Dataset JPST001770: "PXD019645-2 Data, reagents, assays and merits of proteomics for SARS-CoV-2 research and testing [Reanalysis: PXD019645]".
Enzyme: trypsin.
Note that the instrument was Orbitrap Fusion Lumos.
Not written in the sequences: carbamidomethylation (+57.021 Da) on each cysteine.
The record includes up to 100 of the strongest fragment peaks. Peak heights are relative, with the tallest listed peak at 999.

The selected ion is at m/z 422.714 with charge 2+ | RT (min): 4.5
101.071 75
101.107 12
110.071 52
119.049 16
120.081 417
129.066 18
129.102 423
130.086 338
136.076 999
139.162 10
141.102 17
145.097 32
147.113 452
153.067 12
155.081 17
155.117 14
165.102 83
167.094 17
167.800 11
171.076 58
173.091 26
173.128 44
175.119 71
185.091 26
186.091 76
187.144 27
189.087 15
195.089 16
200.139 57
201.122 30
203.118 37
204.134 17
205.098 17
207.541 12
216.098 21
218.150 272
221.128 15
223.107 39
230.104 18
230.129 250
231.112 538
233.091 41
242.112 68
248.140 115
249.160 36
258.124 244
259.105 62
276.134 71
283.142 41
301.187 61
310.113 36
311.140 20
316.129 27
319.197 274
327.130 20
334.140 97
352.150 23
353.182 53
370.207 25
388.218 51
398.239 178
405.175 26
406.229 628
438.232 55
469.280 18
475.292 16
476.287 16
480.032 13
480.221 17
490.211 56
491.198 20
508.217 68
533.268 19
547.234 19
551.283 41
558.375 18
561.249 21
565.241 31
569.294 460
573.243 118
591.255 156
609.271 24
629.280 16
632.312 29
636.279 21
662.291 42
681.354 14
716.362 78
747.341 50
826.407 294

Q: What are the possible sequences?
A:
1. QFYSTAK (prob. 99%)

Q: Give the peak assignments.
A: 101.071 a1+ | 101.107 K immonium | 120.081 F immonium | 129.102 y1-H2O+ | 130.086 y1-NH3+ | 136.076 Y immonium | 145.097 internal TA-CO | 147.113 y1+ | 155.081 internal TA-H2O | 171.076 internal ST-H2O | 173.091 internal TA | 189.087 internal ST | 200.139 y2-H2O+ | 201.122 y2-NH3+ | 218.150 y2+ | 248.140 a2+ | 258.124 b2-H2O+ | 259.105 b2-NH3+ | 276.134 b2+ | 283.142 internal FY-CO | 301.187 y3-H2O+ | 311.140 internal FY | 319.197 y3+ | 334.140 internal YST-H2O | 352.150 internal YST | 388.218 y4-H2O+ | 406.229 y4+ | 508.217 b4-H2O+ | 551.283 y5-H2O+ | 569.294 y5+ | 609.271 b5-H2O+ | 716.362 y6+

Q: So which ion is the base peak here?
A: Assignment for m/z 136.076: Y immonium, i.e. the immonium ion of tyrosine.